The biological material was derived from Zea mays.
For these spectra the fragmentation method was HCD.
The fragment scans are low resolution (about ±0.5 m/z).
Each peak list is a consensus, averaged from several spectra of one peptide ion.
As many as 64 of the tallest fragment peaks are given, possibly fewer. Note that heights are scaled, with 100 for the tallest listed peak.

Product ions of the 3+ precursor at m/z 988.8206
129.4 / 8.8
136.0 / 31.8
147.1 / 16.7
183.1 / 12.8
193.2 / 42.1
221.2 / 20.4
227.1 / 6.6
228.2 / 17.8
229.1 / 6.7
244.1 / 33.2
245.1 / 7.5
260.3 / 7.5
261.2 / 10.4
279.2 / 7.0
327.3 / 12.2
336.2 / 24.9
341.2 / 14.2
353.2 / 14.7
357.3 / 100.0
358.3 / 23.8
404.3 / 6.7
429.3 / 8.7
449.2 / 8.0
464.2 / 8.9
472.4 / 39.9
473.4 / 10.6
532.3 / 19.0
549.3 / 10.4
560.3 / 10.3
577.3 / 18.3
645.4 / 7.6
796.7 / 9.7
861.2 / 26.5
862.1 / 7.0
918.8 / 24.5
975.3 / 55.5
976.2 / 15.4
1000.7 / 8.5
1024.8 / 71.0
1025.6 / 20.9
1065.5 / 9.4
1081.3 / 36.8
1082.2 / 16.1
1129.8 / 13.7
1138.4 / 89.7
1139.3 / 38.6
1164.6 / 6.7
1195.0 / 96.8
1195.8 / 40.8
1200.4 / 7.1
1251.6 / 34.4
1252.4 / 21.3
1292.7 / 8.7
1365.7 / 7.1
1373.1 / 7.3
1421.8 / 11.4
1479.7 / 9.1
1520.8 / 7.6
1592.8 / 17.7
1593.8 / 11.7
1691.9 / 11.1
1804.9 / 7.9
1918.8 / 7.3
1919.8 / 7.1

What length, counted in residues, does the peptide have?
Its length is 25 residues.

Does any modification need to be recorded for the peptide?
Nope.

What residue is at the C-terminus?
It is lysine (K).

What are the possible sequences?
GYDQLLNLVLDEAVEYEREQDDPLK
Certainty: 0.99

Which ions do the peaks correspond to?
immonium Y at 136.0, y1 at 147.1, a2 at 193.2, b2 at 221.2, y2 at 260.3, b3 at 336.2, y3 at 357.3, y3 iso1 at 358.3, b4 at 464.2, y4 at 472.4, y4 iso1 at 473.4, a5 at 549.3, b5-NH3 at 560.3, b5 at 577.3, y13++ or y20+++ at 796.7, y14++ at 861.2, b16++ or y15++ at 918.8, y16++ at 975.3, y8 at 1000.7, y17++ at 1024.8, y18++ at 1081.3, y19++ at 1138.4, y20++ at 1195.0, y21++ at 1251.6, y10 at 1292.7, y23++ at 1373.1, y11 at 1421.8, y12 at 1520.8